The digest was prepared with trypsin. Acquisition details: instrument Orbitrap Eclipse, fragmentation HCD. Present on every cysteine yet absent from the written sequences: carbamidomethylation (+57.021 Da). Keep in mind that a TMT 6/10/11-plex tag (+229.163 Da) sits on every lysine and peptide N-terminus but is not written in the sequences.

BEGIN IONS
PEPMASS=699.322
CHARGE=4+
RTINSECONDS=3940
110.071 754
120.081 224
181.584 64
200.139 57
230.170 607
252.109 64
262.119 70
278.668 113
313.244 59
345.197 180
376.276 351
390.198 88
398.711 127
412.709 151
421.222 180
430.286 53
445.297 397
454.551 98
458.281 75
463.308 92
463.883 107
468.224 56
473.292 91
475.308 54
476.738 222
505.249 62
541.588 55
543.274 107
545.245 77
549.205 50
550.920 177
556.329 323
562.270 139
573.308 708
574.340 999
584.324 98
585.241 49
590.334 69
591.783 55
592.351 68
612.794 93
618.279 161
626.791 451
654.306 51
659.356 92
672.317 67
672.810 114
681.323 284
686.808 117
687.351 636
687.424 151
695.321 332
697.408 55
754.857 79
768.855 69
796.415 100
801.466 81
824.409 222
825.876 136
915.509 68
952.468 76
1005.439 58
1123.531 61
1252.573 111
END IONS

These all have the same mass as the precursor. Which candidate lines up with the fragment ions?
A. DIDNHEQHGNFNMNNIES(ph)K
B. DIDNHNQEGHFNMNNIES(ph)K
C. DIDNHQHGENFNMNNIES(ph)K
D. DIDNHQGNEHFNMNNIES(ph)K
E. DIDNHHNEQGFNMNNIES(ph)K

Answer D: DIDNHQGNEHFNMNNIES(ph)K. Totals of matched b and y ions: 15 for A, 17 for B, 17 for C, 22 for D and 15 for E.

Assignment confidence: very strong, 99%
Peak assignments:
  110.071 imm(H)
  120.081 imm(F)
  230.170 tag ion
  252.109 int(NH)
  262.119 int(FN)
  345.197 b1
  376.276 y1
  412.709 b5²⁺
  430.286 a2
  445.297 y2-H3PO4
  458.281 b2
  463.883 b10³⁺
  468.224 b6-NH3²⁺
  476.738 b6²⁺
  505.249 b7²⁺
  543.274 y2
  550.920 b12³⁺
  562.270 b8²⁺
  573.308 b3
  574.340 y3-H3PO4
  618.279 b9-NH3²⁺
  626.791 b9²⁺
  654.306 y3-H2O
  659.356 a4
  672.317 y3
  686.808 b10-NH3²⁺
  687.351 b4
  687.424 y4-H3PO4
  695.321 b10²⁺
  768.855 b11²⁺
  796.415 a5
  801.466 y5-H3PO4
  824.409 b5
  825.876 b12²⁺
  915.509 y6-H3PO4
  952.468 b6
  1005.439 b15²⁺
  1123.531 b8
  1252.573 b9